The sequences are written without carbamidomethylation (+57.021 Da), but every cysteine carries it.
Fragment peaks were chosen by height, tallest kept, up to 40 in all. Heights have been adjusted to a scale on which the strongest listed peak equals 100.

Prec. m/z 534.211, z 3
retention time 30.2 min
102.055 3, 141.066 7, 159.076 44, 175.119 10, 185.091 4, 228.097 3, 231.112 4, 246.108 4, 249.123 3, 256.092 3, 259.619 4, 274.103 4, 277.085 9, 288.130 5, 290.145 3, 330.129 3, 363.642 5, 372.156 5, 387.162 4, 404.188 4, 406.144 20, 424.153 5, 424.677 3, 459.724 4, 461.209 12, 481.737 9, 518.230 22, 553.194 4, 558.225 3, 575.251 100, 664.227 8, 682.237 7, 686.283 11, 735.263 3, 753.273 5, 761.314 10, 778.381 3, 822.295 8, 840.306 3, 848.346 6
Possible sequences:
  EEGQGGGACGGYCSVL, probability 0.45
Precursor neutral mass: 1599.611 Da
Interpreted peaks:
102.055 3 = a1, 141.066 7 = n/a, 159.076 44 = n/a, 175.119 10 = n/a, 185.091 4 = n/a, 228.097 3 = n/a, 231.112 4 = n/a, 246.108 4 = n/a, 249.123 3 = n/a, 256.092 3 = n/a, 259.619 4 = n/a, 274.103 4 = n/a, 277.085 9 = n/a, 288.130 5 = n/a, 290.145 3 = n/a, 330.129 3 = n/a, 363.642 5 = n/a, 372.156 5 = n/a, 387.162 4 = n/a, 404.188 4 = n/a, 406.144 20 = n/a, 424.153 5 = n/a, 424.677 3 = n/a, 459.724 4 = n/a, 461.209 12 = n/a, 481.737 9 = n/a, 518.230 22 = n/a, 553.194 4 = n/a, 558.225 3 = b6, 575.251 100 = n/a, 664.227 8 = n/a, 682.237 7 = n/a, 686.283 11 = b8, 735.263 3 = n/a, 753.273 5 = n/a, 761.314 10 = n/a, 778.381 3 = n/a, 822.295 8 = n/a, 840.306 3 = n/a, 848.346 6 = n/a

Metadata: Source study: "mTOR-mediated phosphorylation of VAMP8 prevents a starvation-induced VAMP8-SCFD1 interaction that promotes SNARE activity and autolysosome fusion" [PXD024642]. Taxon: Homo sapiens. Protease for the digest: trypsin. Tandem mass spectra were obtained on LTQ Orbitrap by means of HCD fragmentation.